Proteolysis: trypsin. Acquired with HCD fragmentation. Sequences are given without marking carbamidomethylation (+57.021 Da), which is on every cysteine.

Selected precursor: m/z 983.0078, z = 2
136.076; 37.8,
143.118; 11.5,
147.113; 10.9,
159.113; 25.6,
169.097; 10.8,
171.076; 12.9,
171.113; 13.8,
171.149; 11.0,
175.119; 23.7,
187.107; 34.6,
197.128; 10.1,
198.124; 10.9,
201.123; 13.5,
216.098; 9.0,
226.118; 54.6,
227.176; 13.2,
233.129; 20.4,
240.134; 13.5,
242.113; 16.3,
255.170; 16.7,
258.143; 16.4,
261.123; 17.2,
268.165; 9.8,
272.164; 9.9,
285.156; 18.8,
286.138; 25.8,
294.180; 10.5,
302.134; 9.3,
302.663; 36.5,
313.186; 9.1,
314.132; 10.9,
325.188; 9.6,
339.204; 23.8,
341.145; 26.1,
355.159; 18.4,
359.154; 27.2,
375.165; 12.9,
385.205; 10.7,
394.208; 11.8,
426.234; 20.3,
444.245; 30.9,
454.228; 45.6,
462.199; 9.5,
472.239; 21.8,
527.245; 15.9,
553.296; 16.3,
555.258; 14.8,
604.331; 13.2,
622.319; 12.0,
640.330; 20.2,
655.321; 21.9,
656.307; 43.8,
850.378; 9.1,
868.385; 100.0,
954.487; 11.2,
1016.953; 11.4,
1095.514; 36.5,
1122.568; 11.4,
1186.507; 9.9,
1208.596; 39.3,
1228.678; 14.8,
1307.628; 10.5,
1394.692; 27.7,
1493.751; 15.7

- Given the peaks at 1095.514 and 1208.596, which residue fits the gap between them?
  A residue mass of 113.084, that of leucine or isoleucine (L/I), matches the observed gap of 113.082.

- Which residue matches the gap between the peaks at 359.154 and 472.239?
  The difference is 113.085, which corresponds to leucine or isoleucine (L/I), residue mass 113.084.

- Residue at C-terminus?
  That is lysine (K).

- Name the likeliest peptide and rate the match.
  SVDGIVSVILNPDTCTFK 99%

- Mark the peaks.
  - y7, 868.39
- b5-H2O, 454.23
- y5, 656.31
- y10, 1208.60
- y9, 1095.51
- b2, 187.11
- a5, 444.25
- y12, 1394.69
- b4, 359.15
- b4-H2O, 341.15
- int. DGI, 286.14
- a2, 159.11
- b5, 472.24
- b7-H2O, 640.33
- b6-H2O, 553.30
- y13, 1493.75
- y4, 555.26
- int. GI, 171.11
- int. IL, 227.18
- int. GI-CO, 143.12
- y1, 147.11
- int. PDT, 314.13
- b2-H2O, 169.10
- int. VDGI, 385.21
- y2, 294.18
- int. LNP, 325.19
- b3, 302.13
- y7-H2O, 850.38